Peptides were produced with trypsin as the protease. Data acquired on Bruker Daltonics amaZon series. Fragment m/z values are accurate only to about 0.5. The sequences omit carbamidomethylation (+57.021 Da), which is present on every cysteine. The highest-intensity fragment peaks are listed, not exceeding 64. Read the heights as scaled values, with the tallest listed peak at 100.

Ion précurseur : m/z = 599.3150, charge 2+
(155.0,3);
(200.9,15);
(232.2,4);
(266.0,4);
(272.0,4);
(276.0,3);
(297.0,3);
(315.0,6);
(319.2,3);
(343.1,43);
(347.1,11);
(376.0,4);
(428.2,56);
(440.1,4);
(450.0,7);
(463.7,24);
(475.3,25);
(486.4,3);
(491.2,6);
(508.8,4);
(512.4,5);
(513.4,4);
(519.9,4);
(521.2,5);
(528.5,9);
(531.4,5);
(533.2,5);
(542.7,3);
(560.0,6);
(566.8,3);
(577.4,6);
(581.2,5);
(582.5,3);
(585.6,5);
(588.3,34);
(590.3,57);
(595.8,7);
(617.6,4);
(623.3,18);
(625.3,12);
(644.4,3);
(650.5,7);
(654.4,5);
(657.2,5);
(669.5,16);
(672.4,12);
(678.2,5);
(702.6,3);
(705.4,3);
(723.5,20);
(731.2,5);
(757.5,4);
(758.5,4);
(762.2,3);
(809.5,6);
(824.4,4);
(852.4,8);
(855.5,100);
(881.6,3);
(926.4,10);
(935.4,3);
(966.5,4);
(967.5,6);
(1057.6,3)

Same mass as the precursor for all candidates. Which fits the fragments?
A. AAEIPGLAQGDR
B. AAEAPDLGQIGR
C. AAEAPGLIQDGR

Candidate C. Matched ions (b and y): 7 for A, 11 for B and 15 for C.

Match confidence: 99%
Explained peaks:
* 232.2 = y2
* 343.1 = b4
* 347.1 = y3
* 428.2 = y8 2+
* 463.7 = y9 2+
* 475.3 = y4
* 528.5 = y10 2+
* 588.3 = y5
* 590.3 = parent-H2O 2+
* 705.4 = b8-H2O
* 723.5 = b8
* 758.5 = y7
* 855.5 = y8
* 926.4 = y9
* 966.5 = b10